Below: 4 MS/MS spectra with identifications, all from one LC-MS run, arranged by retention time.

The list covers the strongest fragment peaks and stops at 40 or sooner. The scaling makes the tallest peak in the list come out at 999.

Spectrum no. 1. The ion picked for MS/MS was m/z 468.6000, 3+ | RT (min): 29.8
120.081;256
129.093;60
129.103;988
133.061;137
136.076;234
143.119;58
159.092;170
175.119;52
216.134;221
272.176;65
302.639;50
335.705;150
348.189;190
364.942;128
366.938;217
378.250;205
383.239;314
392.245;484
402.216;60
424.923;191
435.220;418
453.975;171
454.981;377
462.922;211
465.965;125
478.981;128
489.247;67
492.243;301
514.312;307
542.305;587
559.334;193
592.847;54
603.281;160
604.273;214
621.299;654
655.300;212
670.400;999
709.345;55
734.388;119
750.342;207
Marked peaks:
133.061,y1
348.189,y3
435.220,y4
621.299,y5
734.388,y6
542.305,b6
670.400,b7
335.705,b7(2+)
392.245,b8(2+)
592.847,b11(2+)
603.281,y5-H2O
604.273,y5-NH3
302.639,y5-NH3(2+)
383.239,b8-H2O(2+)
143.119,a2
514.312,a6
462.922,parent-NH3(3+)
216.134,int SK
402.216,int WSK
489.247,int WSKS
159.092,Imm-W
Best match: GLRGSAKIWSKSN
Confidence in the match: confident
Also possible: none found
Precursor error: +7.2 ppm

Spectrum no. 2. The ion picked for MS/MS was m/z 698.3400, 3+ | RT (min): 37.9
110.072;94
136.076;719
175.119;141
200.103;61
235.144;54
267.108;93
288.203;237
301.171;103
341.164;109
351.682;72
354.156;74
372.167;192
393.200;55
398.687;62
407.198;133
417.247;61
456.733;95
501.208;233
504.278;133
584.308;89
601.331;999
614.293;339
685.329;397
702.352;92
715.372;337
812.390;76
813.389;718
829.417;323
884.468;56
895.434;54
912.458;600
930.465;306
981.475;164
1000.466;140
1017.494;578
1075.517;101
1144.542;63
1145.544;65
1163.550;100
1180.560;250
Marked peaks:
175.119,y1
288.203,y2
417.247,y3
504.278,y4
601.331,y5
301.171,y5(2+)
715.372,y6
829.417,y7
930.465,y8
1017.494,y9
1180.560,y10
372.167,b3
501.208,b4
614.293,b5
685.329,b6
813.389,b7
407.198,b7(2+)
912.458,b8
456.733,b8(2+)
1075.517,b9
584.308,y5-NH3
812.390,y7-NH3
1000.466,y9-NH3
354.156,b3-H2O
398.687,b7-NH3(2+)
895.434,b8-NH3
1144.542,b10-H2O
884.468,a8
200.103,int AQ
267.108,int HE
110.072,Imm-H
136.076,Imm-Y
1145.544,b10-H2O M+1
Best match: AYHELAQVYSTNNPSELR picked at isotope +1
Confidence in the match: fairly confident
Also possible: none found

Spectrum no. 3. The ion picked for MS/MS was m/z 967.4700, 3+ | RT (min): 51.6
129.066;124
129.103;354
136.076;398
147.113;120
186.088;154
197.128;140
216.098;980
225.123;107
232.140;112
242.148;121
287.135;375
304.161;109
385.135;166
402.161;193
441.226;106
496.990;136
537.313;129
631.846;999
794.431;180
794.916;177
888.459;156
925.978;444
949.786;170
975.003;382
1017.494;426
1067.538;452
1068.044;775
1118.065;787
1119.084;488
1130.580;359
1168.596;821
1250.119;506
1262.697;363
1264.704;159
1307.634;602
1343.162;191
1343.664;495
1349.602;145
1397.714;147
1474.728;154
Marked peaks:
232.140,y2
888.459,y8
1017.494,y9
1130.580,y10
975.003,y17(2+)
1067.538,y19(2+)
1118.065,y20(2+)
1168.596,y21(2+)
1250.119,y22(2+)
1307.634,y23(2+)
1343.162,y24(2+)
216.098,b2
287.135,b3
402.161,b4
385.135,b4-NH3
186.088,int NA
242.148,int QL
136.076,Imm-Y
1068.044,y19(2+) M+1
1343.664,y24(2+) M+1
Best match: TNADYTTGQVFDLSEKLEQSEAQLGR
Confidence in the match: confident
Also possible: none found
Precursor error: +1.6 ppm

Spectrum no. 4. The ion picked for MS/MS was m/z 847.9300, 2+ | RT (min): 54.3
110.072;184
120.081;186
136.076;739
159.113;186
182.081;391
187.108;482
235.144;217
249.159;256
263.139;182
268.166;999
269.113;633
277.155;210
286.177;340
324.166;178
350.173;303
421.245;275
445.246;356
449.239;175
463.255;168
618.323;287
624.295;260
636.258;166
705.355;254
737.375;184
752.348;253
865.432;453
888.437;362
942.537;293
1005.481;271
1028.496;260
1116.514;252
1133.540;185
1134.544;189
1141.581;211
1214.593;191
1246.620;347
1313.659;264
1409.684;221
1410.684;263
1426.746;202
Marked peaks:
182.081,y1
269.113,y2
618.323,y5
705.355,y6
1005.481,y8
1133.540,y9
1246.620,y10
1409.684,y11
187.108,b2
286.177,b3
449.239,b4
1214.593,b10
1313.659,b11
1426.746,b12
463.255,y4-H2O
1116.514,y9-NH3
268.166,b3-H2O
159.113,a2
421.245,a4
235.144,int VY-CO
249.159,int YL-CO
263.139,int VY
277.155,int YL
324.166,int SHV
350.173,int SVY
110.072,Imm-H
136.076,Imm-Y
1134.544,y9 M+1
1410.684,y11 M+1
Best match: VSVYLQNWSHVLSY
Confidence in the match: confident
Also possible: none found
Precursor error: -0.6 ppm

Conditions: Origin (species): Homo sapiens. The spectra were recorded with HCD fragmentation.